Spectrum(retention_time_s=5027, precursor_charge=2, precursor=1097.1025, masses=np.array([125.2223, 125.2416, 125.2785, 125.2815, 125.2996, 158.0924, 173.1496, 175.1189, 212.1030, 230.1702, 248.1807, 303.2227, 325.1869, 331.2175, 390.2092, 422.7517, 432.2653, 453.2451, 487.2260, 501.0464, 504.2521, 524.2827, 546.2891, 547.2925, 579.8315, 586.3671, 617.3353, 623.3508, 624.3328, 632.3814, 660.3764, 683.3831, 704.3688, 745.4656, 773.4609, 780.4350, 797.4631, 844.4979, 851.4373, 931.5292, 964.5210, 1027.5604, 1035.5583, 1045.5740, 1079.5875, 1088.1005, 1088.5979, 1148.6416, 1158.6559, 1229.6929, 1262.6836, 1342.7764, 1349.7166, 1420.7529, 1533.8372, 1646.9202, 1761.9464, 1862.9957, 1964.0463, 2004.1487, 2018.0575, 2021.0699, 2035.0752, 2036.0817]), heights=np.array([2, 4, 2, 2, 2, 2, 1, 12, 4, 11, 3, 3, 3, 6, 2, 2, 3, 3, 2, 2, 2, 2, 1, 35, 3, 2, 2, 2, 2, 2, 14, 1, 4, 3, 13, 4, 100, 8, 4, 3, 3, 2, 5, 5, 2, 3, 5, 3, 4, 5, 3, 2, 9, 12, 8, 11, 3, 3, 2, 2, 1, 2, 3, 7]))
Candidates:
1) [+229.1629]-TTDLLASNLALFSLNSQR - 0.99
Calculated monoisotopic mass: 2192.2004 Da
Precursor mass error: -4.5 ppm
Intensity explained: 56%
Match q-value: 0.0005
Protein match: proteasome endopeptidase complex (psmb13a, A0A8C5FP50)
Position in protein: 192-209
Observed mass: 2192.190 Da
Order taken from the database: S16-Q17
Marked peaks:
158.09 → y1-NH3
175.12 → y1
230.17 → cleaved tag
303.22 → a1
331.22 → b1
390.21 → y3
432.27 → b2
487.23 → y4-NH3
504.25 → y4
547.29 → b3
617.34 → y5
632.38 → a4
660.38 → b4
704.37 → y6
745.47 → a5
773.46 → b5
844.50 → b6
851.44 → y7
931.53 → b7
964.52 → y8
1027.56 → b8-H2O
1035.56 → y9
1045.57 → b8
1088.10 → precursor-H2O++
1088.60 → precursor-NH3++
1148.64 → y10
1158.66 → b9
1229.69 → b10
1262.68 → y11
1342.78 → b11
1349.72 → y12
1420.75 → y13
1533.84 → y14
1646.92 → y15
1761.95 → y16
1863.00 → y17

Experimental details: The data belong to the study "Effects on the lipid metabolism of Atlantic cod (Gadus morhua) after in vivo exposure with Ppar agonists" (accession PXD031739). The analysed material came from Gadus morhua. The sample: material: liver. Peptides were generated by digestion with trypsin. The measurements used Q Exactive as the mass spectrometer and HCD for fragmentation.